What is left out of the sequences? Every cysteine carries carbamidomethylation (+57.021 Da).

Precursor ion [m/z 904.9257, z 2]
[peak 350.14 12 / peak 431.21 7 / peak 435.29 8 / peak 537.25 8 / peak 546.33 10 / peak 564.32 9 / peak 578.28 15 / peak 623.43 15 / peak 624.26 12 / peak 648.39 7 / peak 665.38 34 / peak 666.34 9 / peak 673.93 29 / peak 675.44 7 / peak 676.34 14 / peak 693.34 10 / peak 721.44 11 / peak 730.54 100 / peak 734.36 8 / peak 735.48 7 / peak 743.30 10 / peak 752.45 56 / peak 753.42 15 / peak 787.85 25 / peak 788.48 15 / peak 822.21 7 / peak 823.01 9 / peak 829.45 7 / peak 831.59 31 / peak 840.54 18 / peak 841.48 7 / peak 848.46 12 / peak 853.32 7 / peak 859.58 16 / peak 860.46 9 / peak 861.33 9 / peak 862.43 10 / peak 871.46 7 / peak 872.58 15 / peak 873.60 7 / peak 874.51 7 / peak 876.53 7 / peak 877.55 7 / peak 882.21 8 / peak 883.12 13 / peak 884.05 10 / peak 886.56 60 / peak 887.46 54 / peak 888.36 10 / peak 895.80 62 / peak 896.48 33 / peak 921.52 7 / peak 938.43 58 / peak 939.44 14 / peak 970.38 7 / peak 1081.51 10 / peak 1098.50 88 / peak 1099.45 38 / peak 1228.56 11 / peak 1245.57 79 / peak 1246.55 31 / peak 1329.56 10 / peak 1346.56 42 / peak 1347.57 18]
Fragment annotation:
* 431.21 = y3 +QRK
* 578.28 = y4 +F
* 665.38 = y5 +S
* 752.45 = y6 +S
* 938.43 = y7 +W
* 1098.50 = y8 +C
* 1245.57 = y9 +F
* 623.43 = y9 2+
* 1346.56 = y10 +T
* 673.93 = y10 2+
* 730.54 = y11 2+ +L
* 787.85 = y12 2+ +D
* 831.59 = y13 2+ +S
* 350.14 = b3 +FSD
* 564.32 = b5 +LT
* 871.46 = b7 +FC
* 648.39 = y5-NH3
* 734.36 = y6-H2O
* 921.52 = y7-NH3
* 1081.51 = y8-NH3
* 1228.56 = y9-NH3
* 1329.56 = y10-NH3
* 546.33 = b5-H2O
* 693.34 = b6-H2O
* 853.32 = b7-H2O
* 435.29 = a4
* 895.80 = p-H2O 2+
* 666.34 = y5 M+1
* 753.42 = y6 M+1
* 939.44 = y7 M+1
* 1099.45 = y8 M+1
* 1246.55 = y9 M+1
* 1347.57 = y10 M+1
Interpretation: FSDLTFCWSSFQRK
How sure: almost certain
Elemental formula: C83H117N21O23S; Precursor mass error: +0.9 ppm; Intensity explained: 67%

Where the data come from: Recorded for this sample: run type: standard; material: synthetic tryptic peptide pool. Spectra were recorded on Orbitrap Fusion ETD using CID fragmentation. Fragment tolerance: 0.5 m/z. No biological sample was used; the peptides were synthesised.